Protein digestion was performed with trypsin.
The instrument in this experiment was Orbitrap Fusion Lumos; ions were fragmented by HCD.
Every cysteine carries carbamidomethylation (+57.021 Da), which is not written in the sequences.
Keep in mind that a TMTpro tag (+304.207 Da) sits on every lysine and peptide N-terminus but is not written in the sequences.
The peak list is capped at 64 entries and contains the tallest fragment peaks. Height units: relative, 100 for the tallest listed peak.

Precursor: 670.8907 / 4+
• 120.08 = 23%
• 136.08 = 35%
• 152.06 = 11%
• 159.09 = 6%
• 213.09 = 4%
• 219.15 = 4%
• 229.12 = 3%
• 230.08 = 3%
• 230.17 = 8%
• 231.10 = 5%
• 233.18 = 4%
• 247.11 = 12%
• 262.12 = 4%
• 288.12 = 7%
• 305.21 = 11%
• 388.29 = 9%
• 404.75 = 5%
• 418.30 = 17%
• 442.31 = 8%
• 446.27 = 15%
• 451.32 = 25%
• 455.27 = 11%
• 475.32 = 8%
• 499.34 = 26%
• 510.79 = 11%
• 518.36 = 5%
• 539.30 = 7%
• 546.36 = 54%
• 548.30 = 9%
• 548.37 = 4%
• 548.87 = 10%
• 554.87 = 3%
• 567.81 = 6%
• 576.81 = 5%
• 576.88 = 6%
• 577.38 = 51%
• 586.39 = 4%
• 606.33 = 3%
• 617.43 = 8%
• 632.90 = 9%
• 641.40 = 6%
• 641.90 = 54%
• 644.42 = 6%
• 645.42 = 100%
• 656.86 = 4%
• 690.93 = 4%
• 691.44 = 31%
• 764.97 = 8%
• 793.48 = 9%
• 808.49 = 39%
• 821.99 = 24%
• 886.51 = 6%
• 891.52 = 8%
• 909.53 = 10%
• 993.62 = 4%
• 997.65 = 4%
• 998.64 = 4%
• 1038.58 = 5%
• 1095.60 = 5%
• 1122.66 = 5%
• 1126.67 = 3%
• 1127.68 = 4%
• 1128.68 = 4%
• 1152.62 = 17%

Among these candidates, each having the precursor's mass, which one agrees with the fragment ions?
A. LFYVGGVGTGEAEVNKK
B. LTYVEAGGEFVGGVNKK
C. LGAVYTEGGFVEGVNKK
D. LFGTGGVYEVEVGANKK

C, namely LGAVYTEGGFVEGVNKK. Ion types: b and y; matched: 6 for A, 11 for B, 21 for C and 5 for D.

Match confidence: 99%
Fragment ions:
m/z 120.08: immonium F
m/z 136.08: immonium Y
m/z 213.09: internal TE-H2O
m/z 229.12: internal VE
m/z 231.10: internal TE
m/z 262.12: internal GGF
m/z 288.12: internal TEG
m/z 305.21: cleaved tag
m/z 418.30: b1
m/z 442.31: y2++
m/z 451.32: y1
m/z 475.32: b2
m/z 499.34: y3++
m/z 518.36: a3
m/z 546.36: b3
m/z 548.87: y4++
m/z 577.38: y5++
m/z 617.43: a4
m/z 632.90: y6-H2O++
m/z 641.90: y6++
m/z 645.42: b4
m/z 691.44: y7++
m/z 764.97: y8++
m/z 793.48: y9++
m/z 808.49: b5
m/z 821.99: y10++
m/z 886.51: y11++
m/z 891.52: b6-H2O
m/z 909.53: b6
m/z 997.65: y3
m/z 1038.58: b7
m/z 1095.60: b8
m/z 1152.62: b9